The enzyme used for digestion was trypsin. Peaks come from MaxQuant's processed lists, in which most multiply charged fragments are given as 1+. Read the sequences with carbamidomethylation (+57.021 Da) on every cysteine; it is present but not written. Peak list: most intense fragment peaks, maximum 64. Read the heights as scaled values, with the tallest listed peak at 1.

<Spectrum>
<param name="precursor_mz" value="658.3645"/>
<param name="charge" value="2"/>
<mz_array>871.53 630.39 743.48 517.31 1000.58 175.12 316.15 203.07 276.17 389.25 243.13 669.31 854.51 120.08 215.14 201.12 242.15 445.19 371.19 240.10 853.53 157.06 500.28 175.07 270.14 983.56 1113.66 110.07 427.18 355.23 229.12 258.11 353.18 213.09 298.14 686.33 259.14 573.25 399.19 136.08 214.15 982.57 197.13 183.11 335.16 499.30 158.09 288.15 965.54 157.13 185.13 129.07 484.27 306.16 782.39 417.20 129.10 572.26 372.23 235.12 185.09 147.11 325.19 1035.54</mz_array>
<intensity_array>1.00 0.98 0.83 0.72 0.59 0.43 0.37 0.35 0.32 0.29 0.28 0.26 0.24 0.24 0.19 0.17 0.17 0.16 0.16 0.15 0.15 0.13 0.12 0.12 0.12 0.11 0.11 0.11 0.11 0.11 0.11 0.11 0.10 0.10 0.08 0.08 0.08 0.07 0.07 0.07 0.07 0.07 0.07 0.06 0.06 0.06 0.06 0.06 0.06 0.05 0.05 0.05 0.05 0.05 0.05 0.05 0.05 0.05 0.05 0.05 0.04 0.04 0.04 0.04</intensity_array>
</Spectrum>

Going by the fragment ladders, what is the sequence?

The precursor at m/z 658.3645 with charge 2+ has a neutral mass of 1314.714 Da.

y fragments, read from the C-terminus, starting with one water and one proton (19.018):
y1 175.12: +156.10 = R
y2 276.17: +101.05 = T
y3 389.25: +113.08 = L/I
y4 517.31: +128.06 = Q
y5 630.39: +113.08 = L/I
y6 743.48: +113.09 = L/I
y7 871.53: +128.05 = Q
y8 1000.58: +129.05 = E
y9 1113.66: +113.08 = L/I
Taking the last y ion from MH+ leaves 202.06 = a gap that may be A + M, or D + S (this step gives no order)

In the b series, reading runs from the N-terminus and begins at a proton (1.007):
b2 203.07: +202.06 = a gap that may be A + M, or D + S (this step gives no order)
b3 316.15: +113.08 = L/I
b4 445.19: +129.04 = E
b5 573.25: +128.06 = Q
b6 686.33: +113.08 = L/I

So far the sequence reads {202.06}LEQLLQLTR, with masses in place of the unread parts. Each L may be isoleucine.

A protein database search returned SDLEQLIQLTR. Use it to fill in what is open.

Gap 202.06 -> SD (202.059)
Its calculated mass is 1314.714 Da, and the precursor gives 1314.714.

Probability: 99%
Assigned peaks: 158.09 y1-NH3, 175.07 a2, 175.12 y1, 197.13 internal-LT-H2O, 201.12 internal-DL-CO, 203.07 b2, 214.15 internal-QL-CO, 215.14 internal-LT, 229.12 internal-DL, 240.10 internal-EQ-H2O, 242.15 internal-QL, 243.13 internal-LE, 258.11 internal-EQ, 259.14 y2-NH3, 276.17 y2, 288.15 a3, 298.14 b3-H2O, 316.15 b3, 353.18 internal-LEQ-H2O, 355.23 internal-QLI, 371.19 internal-LEQ, 389.25 y3, 417.20 a4, 427.18 b4-H2O, 445.19 b4, 484.27 internal-LEQL, 499.30 y4-H2O, 500.28 y4-NH3, 517.31 y4, 573.25 b5, 630.39 y5, 669.31 b6-NH3, 686.33 b6, 743.48 y6, 782.39 b7-NH3, 853.53 y7-H2O, 854.51 y7-NH3, 871.53 y7, 982.57 y8-H2O, 983.56 y8-NH3, 1000.58 y8, 1113.66 y9